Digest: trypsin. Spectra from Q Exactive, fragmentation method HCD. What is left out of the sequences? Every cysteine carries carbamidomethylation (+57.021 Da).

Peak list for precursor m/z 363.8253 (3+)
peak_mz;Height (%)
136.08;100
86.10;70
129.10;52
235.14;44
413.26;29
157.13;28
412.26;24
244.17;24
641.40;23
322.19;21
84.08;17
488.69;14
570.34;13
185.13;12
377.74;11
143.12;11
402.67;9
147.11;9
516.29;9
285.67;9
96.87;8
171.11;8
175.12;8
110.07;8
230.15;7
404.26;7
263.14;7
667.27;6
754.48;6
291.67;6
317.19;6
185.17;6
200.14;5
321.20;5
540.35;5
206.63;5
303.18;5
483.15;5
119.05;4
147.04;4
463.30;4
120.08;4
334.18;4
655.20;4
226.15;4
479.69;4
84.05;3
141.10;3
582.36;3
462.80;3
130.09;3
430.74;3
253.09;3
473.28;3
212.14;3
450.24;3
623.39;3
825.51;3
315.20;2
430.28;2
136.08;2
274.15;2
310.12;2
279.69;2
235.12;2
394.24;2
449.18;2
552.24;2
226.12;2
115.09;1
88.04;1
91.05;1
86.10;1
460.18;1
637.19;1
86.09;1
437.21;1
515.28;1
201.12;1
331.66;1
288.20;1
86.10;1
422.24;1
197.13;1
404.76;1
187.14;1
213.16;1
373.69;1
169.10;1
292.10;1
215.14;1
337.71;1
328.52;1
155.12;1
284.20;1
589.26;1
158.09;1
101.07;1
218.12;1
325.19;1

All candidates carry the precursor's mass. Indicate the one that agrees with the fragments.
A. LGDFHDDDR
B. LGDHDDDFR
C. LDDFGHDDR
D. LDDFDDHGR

Best fit: B
The matched b and y ions number 5 for A, 9 for B, 2 for C and 2 for D.

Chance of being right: 99%
Marked peaks: 175.12 [y1], 322.19 [y2], 437.21 [y3], 552.24 [y4], 667.27 [y5], 402.67 [y6(2+)], 460.18 [y7(2+)], 488.69 [y8(2+)], 171.11 [b2], 158.09 [y1-NH3], 479.69 [y8-H2O(2+)], 449.18 [b8-H2O(2+)], 143.12 [a2], 310.12 [GDH internal], 483.15 [DHDD internal], 86.10 [immonium L/I], 88.04 [immonium D], 110.07 [immonium H], 120.08 [immonium F]